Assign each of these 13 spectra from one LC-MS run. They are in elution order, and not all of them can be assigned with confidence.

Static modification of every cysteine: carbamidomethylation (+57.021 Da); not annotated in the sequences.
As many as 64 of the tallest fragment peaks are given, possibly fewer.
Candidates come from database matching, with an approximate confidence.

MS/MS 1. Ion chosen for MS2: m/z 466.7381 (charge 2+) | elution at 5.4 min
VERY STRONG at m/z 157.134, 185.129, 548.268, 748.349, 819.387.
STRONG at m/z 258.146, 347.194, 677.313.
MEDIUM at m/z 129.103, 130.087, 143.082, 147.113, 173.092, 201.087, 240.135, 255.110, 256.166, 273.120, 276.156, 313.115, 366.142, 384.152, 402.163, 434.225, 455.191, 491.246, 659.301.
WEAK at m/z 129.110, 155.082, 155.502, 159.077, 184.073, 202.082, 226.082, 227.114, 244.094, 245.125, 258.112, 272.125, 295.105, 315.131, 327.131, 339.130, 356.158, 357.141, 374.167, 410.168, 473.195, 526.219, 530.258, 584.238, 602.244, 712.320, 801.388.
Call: IAAEGGSAEK, probability 0.99
Mass error: +0.6 ppm | Matched intensity: 84% | Backbone bonds with an ion: 9 of 9 | Precursor neutral mass: 931.462 Da | Termini: one end was not made by the enzyme
Peaks accounted for:
129.10 → y1-H2O
130.09 → y1-NH3
143.08 → AA internal
147.11 → y1
157.13 → a2
159.08 → SA internal
173.09 → AE-CO internal
184.07 → GGS-H2O internal
185.13 → b2
201.09 → AE internal
202.08 → GGS internal
226.08 → EGG-H2O internal
244.09 → EGG internal
256.17 → b3
258.11 → AEG internal
258.15 → y2-H2O
272.13 → AAE internal
273.12 → GGSA internal
276.16 → y2
315.13 → AEGG internal
347.19 → y3
434.23 → y4
491.25 → y5
530.26 → y6-H2O
548.27 → y6
659.30 → y7-H2O
677.31 → y7
748.35 → y8
819.39 → y9

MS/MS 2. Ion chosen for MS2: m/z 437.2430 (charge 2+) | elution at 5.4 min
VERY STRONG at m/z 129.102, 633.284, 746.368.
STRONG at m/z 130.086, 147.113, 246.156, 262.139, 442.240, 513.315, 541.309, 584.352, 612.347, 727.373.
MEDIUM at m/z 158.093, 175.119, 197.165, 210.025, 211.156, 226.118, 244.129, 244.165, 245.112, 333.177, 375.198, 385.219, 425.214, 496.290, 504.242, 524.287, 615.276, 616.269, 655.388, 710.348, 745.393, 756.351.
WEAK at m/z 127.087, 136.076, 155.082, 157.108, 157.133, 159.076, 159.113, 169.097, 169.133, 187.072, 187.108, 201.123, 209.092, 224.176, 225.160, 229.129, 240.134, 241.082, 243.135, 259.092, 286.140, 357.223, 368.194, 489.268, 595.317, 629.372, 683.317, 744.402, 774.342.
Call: RVEGVADK, probability 0.99
Mass error: -0.2 ppm | Matched intensity: 57% | Backbone bonds with an ion: 5 of 7 | Precursor neutral mass: 872.471 Da | Termini: one end was not made by the enzyme
Peaks accounted for:
129.10 → y1-H2O
130.09 → y1-NH3
147.11 → y1
244.13 → y2-H2O
245.11 → y2-NH3
262.14 → y2
286.14 → VEG internal
333.18 → y3
357.22 → a3
368.19 → b3-NH3
385.22 → b3
425.21 → b4-NH3
442.24 → b4
489.27 → y5
513.32 → a5
524.29 → b5-NH3
541.31 → b5
584.35 → a6
595.32 → b6-NH3
612.35 → b6
710.35 → b7-NH3
727.37 → b7

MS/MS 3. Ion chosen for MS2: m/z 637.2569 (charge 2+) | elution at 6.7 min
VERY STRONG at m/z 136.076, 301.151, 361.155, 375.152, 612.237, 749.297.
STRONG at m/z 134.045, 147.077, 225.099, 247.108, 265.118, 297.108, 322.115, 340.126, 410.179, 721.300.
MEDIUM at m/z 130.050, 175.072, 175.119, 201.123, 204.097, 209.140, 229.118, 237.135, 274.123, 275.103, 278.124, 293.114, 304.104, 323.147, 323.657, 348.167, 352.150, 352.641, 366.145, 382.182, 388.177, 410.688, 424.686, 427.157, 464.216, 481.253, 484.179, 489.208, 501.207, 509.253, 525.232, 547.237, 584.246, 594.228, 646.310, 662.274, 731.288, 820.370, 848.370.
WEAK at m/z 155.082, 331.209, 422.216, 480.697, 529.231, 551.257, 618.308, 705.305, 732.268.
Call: DSHSGQHVEYD, probability 0.99
Mass error: -1.1 ppm | Matched intensity: 63% | Backbone bonds with an ion: 8 of 10 | Precursor neutral mass: 1272.499 Da | Termini: one end was not made by the enzyme
Peaks accounted for:
134.05 → y1
136.08 → imm. Y
175.07 → a2
201.12 → VE-CO internal
209.14 → HV-CO internal
225.10 → SH internal
229.12 → VE internal
237.14 → HV internal
265.12 → EY-CO internal
275.10 → EY-H2O internal
293.11 → EY internal
297.11 → y2
322.12 → b3-H2O
323.15 → GQH internal
340.13 → b3
366.15 → b7-H2O 2+
375.15 → b7 2+
410.18 → HSGQ internal
422.22 → GQHV internal
424.69 → b8 2+
427.16 → b4
480.70 → b9-NH3 2+
484.18 → b5
489.21 → b9 2+
584.25 → a6
594.23 → b6-H2O
612.24 → b6
662.27 → y5
721.30 → a7
731.29 → b7-H2O
732.27 → b7-NH3
749.30 → b7
820.37 → a8
848.37 → b8

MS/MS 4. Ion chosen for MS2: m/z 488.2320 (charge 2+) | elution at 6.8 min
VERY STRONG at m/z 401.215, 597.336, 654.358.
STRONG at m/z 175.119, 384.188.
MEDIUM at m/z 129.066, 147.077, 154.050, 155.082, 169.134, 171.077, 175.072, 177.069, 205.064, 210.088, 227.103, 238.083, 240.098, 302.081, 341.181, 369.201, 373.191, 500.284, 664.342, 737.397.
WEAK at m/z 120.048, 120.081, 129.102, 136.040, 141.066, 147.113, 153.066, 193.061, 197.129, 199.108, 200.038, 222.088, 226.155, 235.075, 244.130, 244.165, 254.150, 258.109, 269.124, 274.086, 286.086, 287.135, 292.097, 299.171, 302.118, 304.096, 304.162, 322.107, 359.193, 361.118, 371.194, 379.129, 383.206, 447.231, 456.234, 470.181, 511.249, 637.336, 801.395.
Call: SSM[Oxidation]GPVPER, probability 0.99
Mass error: +0.3 ppm | Matched intensity: 75% | Backbone bonds with an ion: 7 of 8 | Precursor neutral mass: 974.449 Da | Termini: one end was not made by the enzyme
Peaks accounted for:
147.08 → a2
155.08 → GP internal
169.13 → PV-CO internal
175.07 → b2
175.12 → y1
177.07 → M[Oxidation]G-CO internal
197.13 → PV internal
199.11 → PE-CO internal
205.06 → M[Oxidation]G internal
227.10 → PE internal
235.08 → SM[Oxidation] internal
254.15 → GPV internal
258.11 → b3-CH4SO
274.09 → SM[Oxidation]G-H2O internal
287.14 → y2-NH3
292.10 → SM[Oxidation]G internal
299.17 → y5 2+
302.12 → M[Oxidation]GP internal
304.10 → b3-H2O
304.16 → y2
322.11 → b3
361.12 → b4-H2O
379.13 → b4
383.21 → y3-H2O
384.19 → y3-NH3
401.22 → y3
456.23 → parent-CH4SO 2+
500.28 → y4
511.25 → b6-CH4SO
597.34 → y5
637.34 → y6-NH3
654.36 → y6
737.40 → y7-CH4SO
801.40 → y7

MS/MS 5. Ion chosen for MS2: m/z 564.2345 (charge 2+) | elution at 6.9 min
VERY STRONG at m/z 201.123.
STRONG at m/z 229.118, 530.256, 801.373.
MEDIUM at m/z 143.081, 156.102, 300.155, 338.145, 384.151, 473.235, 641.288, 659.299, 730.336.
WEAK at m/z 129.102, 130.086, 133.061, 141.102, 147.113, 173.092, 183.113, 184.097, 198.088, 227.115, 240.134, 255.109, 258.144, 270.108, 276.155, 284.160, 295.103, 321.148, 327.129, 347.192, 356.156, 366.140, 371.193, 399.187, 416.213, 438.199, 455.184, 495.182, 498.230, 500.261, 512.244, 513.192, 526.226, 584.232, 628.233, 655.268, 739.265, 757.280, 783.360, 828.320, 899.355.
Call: DIAAEGGS[Phospho]AEK, probability 0.98
Mass error: +0.1 ppm | Matched intensity: 77% | Backbone bonds with an ion: 7 of 10 | Precursor neutral mass: 1126.454 Da
Peaks accounted for:
129.10 → y1-H2O
130.09 → y1-NH3
143.08 → AA internal
147.11 → y1
201.12 → a2
229.12 → b2
258.14 → y2-H2O
276.16 → y2
300.16 → b3
347.19 → y3
371.19 → b4
416.21 → y4-H3PO4
473.24 → y5-H3PO4
530.26 → y6-H3PO4
628.23 → y6
659.30 → y7-H3PO4
730.34 → y8-H3PO4
739.27 → y7-H2O
757.28 → y7
801.37 → y9-H3PO4
828.32 → y8
899.36 → y9

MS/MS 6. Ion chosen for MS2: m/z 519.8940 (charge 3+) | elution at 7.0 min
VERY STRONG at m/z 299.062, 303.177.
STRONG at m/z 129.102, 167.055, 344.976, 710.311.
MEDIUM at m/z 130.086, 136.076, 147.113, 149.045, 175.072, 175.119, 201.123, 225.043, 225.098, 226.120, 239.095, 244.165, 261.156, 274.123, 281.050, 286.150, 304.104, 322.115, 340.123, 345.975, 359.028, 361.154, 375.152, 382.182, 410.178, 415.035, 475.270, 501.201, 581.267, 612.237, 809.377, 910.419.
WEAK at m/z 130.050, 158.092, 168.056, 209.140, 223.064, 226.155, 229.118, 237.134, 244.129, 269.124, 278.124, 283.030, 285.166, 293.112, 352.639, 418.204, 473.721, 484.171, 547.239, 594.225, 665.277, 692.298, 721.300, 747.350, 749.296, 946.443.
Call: DSHSGQHVEYDQR, probability 0.99
Mass error: -0.1 ppm | Matched intensity: 38% | Backbone bonds with an ion: 8 of 12 | Precursor neutral mass: 1556.660 Da
Peaks accounted for:
136.08 → imm. Y
158.09 → y1-NH3
175.07 → a2
175.12 → y1
285.17 → y2-H2O
286.15 → y2-NH3
303.18 → y2
322.12 → b3-H2O
340.12 → b3
375.15 → b7 2+
410.18 → HSGQ internal
418.20 → y3
473.72 → y7 2+
581.27 → y4
594.23 → b6-H2O
612.24 → b6
692.30 → y5-H2O
710.31 → y5
721.30 → a7
749.30 → b7
809.38 → y6
946.44 → y7

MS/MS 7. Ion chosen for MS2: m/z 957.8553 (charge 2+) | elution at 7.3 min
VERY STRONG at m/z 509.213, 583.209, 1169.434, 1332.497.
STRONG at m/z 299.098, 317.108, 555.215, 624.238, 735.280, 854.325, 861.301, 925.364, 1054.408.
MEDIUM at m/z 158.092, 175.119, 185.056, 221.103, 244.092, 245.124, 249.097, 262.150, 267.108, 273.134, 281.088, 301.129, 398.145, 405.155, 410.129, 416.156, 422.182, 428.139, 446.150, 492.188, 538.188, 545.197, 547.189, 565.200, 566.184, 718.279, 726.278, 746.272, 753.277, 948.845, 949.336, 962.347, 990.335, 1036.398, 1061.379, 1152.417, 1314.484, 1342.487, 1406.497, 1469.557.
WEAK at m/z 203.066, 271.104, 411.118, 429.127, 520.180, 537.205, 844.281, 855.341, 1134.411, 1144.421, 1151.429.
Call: [Formyl]-SSNEHYDEATEDSCSR, probability 0.75 or SS[Formyl]NEHYDEATEDSCSR, probability 0.05 or S[Formyl]SNEHYDEATEDSCSR, probability 0.05
The doubt is over which residue is modified.
Precursor neutral mass: 1913.696 Da
Peaks accounted for for the first candidate:
158.09 → y1-NH3
175.12 → y1
185.06 → b2-H2O
203.07 → b2
244.09 → NE internal
245.12 → y2-NH3
249.10 → EH-H2O internal
262.15 → y2
267.11 → EH internal
273.13 → HY-CO internal
299.10 → b3-H2O
301.13 → HY internal
317.11 → b3
405.16 → y3-NH3
416.16 → HYD internal
422.18 → y3
428.14 → b4-H2O
429.13 → b4-NH3
446.15 → b4
492.19 → y4-NH3
509.21 → y4
545.20 → EHYD internal
555.22 → a5
565.20 → b5-H2O
566.18 → b5-NH3
583.21 → b5
624.24 → y5
718.28 → a6
726.28 → y12-H2O 2+
735.28 → y12 2+
746.27 → b6
753.28 → y6
854.33 → y7
861.30 → b7
925.36 → y8
948.85 → parent-H2O 2+
949.34 → parent-NH3 2+
962.35 → a8
990.34 → b8
1036.40 → y9-H2O
1054.41 → y9
1061.38 → b9
1144.42 → b10-H2O
1151.43 → y10-H2O
1152.42 → y10-NH3
1169.43 → y10
1314.48 → y11-H2O
1332.50 → y11
1406.50 → b12
1469.56 → y12

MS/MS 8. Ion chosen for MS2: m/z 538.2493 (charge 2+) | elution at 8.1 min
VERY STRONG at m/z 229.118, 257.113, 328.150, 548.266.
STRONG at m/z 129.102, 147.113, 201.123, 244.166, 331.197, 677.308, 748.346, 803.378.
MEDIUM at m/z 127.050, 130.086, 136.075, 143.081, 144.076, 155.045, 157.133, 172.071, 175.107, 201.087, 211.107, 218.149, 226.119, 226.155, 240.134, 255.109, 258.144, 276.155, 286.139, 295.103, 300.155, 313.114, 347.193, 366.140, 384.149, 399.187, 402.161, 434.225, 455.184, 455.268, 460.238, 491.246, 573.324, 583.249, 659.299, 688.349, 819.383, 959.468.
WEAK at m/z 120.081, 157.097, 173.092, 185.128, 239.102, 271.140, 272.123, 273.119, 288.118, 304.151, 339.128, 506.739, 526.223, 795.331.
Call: [Formyl]-DIAAEGGSAEK, probability 0.90
Mass error: +1.0 ppm | Matched intensity: 64% | Backbone bonds with an ion: 9 of 10 | Precursor neutral mass: 1074.484 Da
Peaks accounted for:
129.10 → y1-H2O
130.09 → y1-NH3
143.08 → AA internal
147.11 → y1
157.13 → IA-CO internal
173.09 → AE-CO internal
185.13 → IA internal
201.09 → AE internal
229.12 → a2
239.10 → b2-H2O
257.11 → b2
258.14 → y2-H2O
272.12 → AAE internal
273.12 → GGSA internal
276.16 → y2
288.12 → SAE internal
300.16 → a3
328.15 → b3
347.19 → y3
399.19 → b4
434.23 → y4
491.25 → y5
548.27 → y6
659.30 → y7-H2O
677.31 → y7
748.35 → y8
819.38 → y9

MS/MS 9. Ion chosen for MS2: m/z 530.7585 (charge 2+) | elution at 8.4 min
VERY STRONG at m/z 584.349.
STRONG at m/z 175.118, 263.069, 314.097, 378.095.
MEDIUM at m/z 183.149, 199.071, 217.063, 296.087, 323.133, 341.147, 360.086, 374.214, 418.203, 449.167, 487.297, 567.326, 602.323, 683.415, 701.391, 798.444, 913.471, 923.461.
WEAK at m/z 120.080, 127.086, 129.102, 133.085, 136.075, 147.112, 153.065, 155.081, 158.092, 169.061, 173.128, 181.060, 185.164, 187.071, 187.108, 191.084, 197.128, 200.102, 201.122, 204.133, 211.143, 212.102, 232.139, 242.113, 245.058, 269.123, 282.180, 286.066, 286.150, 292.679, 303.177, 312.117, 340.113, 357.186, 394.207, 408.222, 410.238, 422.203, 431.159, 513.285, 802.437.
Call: M[Oxidation]DDVPLAQR, probability 0.99
Mass error: +0.5 ppm | Matched intensity: 68% | Backbone bonds with an ion: 8 of 8 | Precursor neutral mass: 1059.502 Da | Termini: one end was not made by the enzyme
Peaks accounted for:
158.09 → y1-NH3
175.12 → y1
183.15 → PL-CO internal
197.13 → VP internal
199.07 → b2-CH4SO
200.10 → AQ internal
211.14 → PL internal
245.06 → b2-H2O
263.07 → b2
282.18 → PLA internal
286.15 → y2-NH3
292.68 → y5 2+
303.18 → y2
314.10 → b3-CH4SO
357.19 → y3-NH3
360.09 → b3-H2O
374.21 → y3
378.10 → b3
410.24 → PLAQ internal
487.30 → y4
567.33 → y5-NH3
584.35 → y5
683.42 → y6
798.44 → y7
913.47 → y8

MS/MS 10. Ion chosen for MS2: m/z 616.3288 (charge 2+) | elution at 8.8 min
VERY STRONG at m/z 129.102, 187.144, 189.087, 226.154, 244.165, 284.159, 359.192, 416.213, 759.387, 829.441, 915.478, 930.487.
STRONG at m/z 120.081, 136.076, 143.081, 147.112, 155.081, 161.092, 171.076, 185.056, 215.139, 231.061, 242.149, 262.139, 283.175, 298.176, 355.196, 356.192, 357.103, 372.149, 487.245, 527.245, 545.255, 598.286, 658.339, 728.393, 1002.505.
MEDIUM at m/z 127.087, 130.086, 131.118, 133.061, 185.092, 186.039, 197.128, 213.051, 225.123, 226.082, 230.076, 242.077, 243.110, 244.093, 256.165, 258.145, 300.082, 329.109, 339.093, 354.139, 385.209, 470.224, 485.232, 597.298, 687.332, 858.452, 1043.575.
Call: STITTLQN[Deamidated]QPK, probability 0.50 or STITTLQNQ[Deamidated]PK, probability 0.45
The doubt is over which residue is modified.
Precursor neutral mass: 1230.643 Da
Peaks accounted for for the first candidate:
129.10 → y1-H2O
130.09 → y1-NH3
147.11 → y1
161.09 → a2
171.08 → b2-H2O
189.09 → b2
226.15 → y2-H2O
244.17 → y2
284.16 → b3-H2O
355.20 → y3-NH3
372.15 → QN[Deamidated]Q internal
385.21 → b4-H2O
470.22 → y4-NH3
485.23 → LQN[Deamidated]Q internal
487.25 → y4
598.29 → y5-NH3
728.39 → y6
829.44 → y7
930.49 → y8
1043.58 → y9

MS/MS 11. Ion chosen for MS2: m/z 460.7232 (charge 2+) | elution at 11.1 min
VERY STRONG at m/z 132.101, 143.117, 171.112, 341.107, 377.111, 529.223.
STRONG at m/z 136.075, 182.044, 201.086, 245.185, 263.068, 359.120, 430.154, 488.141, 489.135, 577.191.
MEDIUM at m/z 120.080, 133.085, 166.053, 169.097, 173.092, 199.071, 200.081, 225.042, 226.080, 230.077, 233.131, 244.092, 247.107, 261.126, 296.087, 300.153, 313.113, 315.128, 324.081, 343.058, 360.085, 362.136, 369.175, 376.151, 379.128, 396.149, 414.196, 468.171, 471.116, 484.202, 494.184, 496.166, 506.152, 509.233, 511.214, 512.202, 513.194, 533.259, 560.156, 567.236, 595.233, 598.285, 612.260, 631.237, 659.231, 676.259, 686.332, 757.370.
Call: VAENDM[Oxidation]LL, probability 0.99
Mass error: -0.3 ppm | Matched intensity: 55% | Backbone bonds with an ion: 6 of 7 | Precursor neutral mass: 919.432 Da | Termini: one end was not made by the enzyme
Peaks accounted for:
132.10 → y1
143.12 → a2
171.11 → b2
245.19 → y2
300.15 → b3
315.13 → AEN internal
341.11 → END-H2O internal
359.12 → END internal
376.15 → DM[Oxidation]L internal
377.11 → NDM[Oxidation] internal
414.20 → b4
430.15 → AEND internal
506.15 → ENDM[Oxidation] internal
511.21 → b5-H2O
512.20 → b5-NH3
529.22 → b5
612.26 → b6-CH4SO
659.23 → b6-NH3
676.26 → b6
686.33 → y6-CH4SO
757.37 → y7-CH4SO

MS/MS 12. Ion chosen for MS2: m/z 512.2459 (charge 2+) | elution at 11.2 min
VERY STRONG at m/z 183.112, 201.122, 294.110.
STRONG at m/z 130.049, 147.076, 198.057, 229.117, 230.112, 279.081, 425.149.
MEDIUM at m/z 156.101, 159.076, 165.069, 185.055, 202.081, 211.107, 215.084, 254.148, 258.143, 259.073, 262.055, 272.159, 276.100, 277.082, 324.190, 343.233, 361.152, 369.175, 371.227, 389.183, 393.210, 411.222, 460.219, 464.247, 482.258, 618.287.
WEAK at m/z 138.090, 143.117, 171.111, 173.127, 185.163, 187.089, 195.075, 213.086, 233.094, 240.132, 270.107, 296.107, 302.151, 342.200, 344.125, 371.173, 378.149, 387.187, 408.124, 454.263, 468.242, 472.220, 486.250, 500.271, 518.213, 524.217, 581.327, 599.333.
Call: EVLSAVMM[Oxidation]Q, probability 0.99
Mass error: -0.4 ppm | Matched intensity: 70% | Backbone bonds with an ion: 6 of 8 | Precursor neutral mass: 1022.477 Da | Termini: one end was not made by the enzyme
Peaks accounted for:
130.05 → y1-NH3
143.12 → AV-CO internal
147.08 → y1
159.08 → SA internal
171.11 → AV internal
201.12 → a2
211.11 → b2-H2O
229.12 → b2
230.11 → y2-CH4SO
240.13 → SAV-H2O internal
254.15 → LSA-H2O internal
258.14 → SAV internal
272.16 → LSA internal
276.10 → y2-H2O
277.08 → y2-NH3
279.08 → MM[Oxidation] internal
294.11 → y2
302.15 → AVM internal
324.19 → b3-H2O
342.20 → b3
361.15 → y3-CH4SO
371.23 → VLSA internal
378.15 → VMM[Oxidation] internal
389.18 → SAVM internal
408.12 → y3-NH3
411.22 → b4-H2O
425.15 → y3
460.22 → y4-CH4SO
482.26 → b5-H2O
500.27 → b5
524.22 → y4
581.33 → b6-H2O
599.33 → b6
618.29 → y6-CH4SO

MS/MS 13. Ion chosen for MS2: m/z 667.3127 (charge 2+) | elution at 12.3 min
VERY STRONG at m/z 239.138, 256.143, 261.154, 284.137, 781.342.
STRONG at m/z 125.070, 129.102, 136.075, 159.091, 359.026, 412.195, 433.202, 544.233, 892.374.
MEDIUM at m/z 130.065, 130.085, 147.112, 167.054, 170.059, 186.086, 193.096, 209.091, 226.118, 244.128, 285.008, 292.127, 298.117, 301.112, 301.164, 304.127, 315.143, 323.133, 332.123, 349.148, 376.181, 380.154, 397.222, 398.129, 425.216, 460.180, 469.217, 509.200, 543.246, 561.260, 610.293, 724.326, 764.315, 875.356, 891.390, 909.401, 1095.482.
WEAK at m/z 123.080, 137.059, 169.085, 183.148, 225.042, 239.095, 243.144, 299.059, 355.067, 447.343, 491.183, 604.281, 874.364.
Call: [Formyl]-LPWQGYQGDNK, probability 0.85 or something else, probability 0.15
Mass error: +0.7 ppm | Matched intensity: 75% | Backbone bonds with an ion: 9 of 10 | Precursor neutral mass: 1332.611 Da
Peaks accounted for:
129.10 → y1-H2O
130.09 → y1-NH3
136.08 → imm. Y
147.11 → y1
159.09 → imm. W
186.09 → QG internal
239.14 → b2
243.14 → y2-H2O
244.13 → y2-NH3
256.14 → PW-CO internal
261.15 → y2
284.14 → PW internal
292.13 → YQ internal
301.11 → QGD internal
315.14 → WQ internal
349.15 → QGY internal
376.18 → y3
397.22 → a3
412.20 → PWQ internal
425.22 → b3
433.20 → y4
469.22 → PWQG internal
543.25 → y5-H2O
544.23 → y5-NH3
561.26 → y5
610.29 → b5
724.33 → y6
764.32 → y7-NH3
781.34 → y7
891.39 → y8-H2O
892.37 → y8-NH3
909.40 → y8
1095.48 → y9

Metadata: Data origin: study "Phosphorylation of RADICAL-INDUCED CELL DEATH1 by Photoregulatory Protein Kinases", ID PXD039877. The biological source of the sample is Arabidopsis thaliana. The study asks which kinases phosphorylate the plant transcriptional co-regulator RCD1 and where. Recombinant GST-RCD1 was phosphorylated in vitro by each of four photoregulatory protein kinases (PPK1-4) or left without kinase, and phosphopeptides were mapped by LC-MS/MS; an in vivo immunoprecipitate of RCD1 from Arabidopsis was also analysed. Conditions of this sample: material: recombinant GST-RCD1 protein; treatment: in vitro kinase assay with GST-PPK3; extract: TiO2 phosphopeptide enrichment. Cleaved with trypsin. MS instrument: Q Exactive HF | fragmentation: HCD.